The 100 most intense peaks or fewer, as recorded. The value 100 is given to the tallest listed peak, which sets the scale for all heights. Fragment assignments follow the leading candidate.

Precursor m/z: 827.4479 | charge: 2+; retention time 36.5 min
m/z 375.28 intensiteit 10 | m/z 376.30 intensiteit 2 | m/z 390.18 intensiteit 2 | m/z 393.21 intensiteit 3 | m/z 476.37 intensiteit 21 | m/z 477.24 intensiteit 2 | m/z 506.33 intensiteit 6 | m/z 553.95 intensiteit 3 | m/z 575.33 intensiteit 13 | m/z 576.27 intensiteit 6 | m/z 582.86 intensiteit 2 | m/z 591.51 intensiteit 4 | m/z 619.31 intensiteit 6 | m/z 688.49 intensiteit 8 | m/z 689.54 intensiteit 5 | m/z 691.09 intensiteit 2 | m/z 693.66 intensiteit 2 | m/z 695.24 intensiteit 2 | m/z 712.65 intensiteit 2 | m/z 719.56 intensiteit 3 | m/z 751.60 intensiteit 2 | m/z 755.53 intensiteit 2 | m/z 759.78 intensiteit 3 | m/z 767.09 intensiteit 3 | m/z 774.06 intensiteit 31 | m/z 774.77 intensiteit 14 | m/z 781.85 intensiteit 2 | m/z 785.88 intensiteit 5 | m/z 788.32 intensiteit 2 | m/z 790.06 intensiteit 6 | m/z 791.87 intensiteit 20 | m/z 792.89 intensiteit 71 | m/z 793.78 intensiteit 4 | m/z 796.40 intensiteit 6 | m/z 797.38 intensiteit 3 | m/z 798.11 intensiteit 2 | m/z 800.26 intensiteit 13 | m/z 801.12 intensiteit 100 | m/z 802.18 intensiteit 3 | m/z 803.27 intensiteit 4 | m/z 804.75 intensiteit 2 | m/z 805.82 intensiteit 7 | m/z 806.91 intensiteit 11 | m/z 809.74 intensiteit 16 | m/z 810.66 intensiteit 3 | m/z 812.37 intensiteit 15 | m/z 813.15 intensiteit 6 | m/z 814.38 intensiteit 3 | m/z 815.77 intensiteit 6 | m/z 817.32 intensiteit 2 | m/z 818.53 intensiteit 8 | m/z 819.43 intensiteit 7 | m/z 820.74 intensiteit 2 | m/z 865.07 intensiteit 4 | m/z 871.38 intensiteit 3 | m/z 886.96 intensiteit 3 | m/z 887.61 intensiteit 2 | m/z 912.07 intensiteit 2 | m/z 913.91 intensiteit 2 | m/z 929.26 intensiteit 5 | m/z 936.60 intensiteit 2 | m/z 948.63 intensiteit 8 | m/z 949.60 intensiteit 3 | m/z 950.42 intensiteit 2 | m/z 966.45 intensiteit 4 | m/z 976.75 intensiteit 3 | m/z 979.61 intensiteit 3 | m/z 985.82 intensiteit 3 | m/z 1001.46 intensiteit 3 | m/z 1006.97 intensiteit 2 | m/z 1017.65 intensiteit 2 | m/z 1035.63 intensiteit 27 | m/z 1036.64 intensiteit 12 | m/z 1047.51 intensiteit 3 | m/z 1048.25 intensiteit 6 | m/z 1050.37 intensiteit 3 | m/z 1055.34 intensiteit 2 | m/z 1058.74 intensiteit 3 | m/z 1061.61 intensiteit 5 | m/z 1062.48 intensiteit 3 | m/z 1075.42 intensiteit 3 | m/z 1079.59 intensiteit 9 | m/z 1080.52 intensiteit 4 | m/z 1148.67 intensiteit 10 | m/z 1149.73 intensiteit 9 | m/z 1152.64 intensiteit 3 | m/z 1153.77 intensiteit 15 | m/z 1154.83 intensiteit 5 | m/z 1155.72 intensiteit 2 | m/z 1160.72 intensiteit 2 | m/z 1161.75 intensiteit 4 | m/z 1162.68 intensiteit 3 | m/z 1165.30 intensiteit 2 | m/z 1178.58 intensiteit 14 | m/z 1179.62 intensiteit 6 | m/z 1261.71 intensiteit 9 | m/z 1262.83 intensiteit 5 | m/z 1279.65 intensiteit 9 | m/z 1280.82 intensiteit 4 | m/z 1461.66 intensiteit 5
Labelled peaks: 1035.63 -> y9, 476.37 -> y4, 1178.58 -> b10, 575.33 -> y5, 1036.64 -> y9 isotope, 375.28 -> y3, 1148.67 -> y10, 1261.71 -> y11, 1079.59 -> b9, 1279.65 -> b11, 1149.73 -> y10 isotope, 948.63 -> y8, 619.31 -> b5, 506.33 -> b4, 1179.62 -> b10 isotope, 576.27 -> y5 isotope, 1061.61 -> b9-H2O, 1262.83 -> y11 isotope, 1080.52 -> b9 isotope, 966.45 -> b8, 1280.82 -> b11 isotope, 393.21 -> b3, 477.24 -> y4 isotope, 1160.72 -> b10-H2O
Call: YTQILSEMLVTSLR (confident, 99%)
Mods: none
Molecular formula: C73H124N18O23S
Calculated monoisotopic mass: 1652.8807 Da
Intensity explained: 28%
Backbone bonds with an ion: 8 of 13
Protein's organism: Eubacterium limosum
Measured neutral mass: 1652.881 Da

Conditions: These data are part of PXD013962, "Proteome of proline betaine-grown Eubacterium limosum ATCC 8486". Organism of origin: Eubacterium limosum. For digestion, trypsin was used. Instrument used: Orbitrap Fusion. Fragment masses are of low resolution, good to about 0.5 m/z.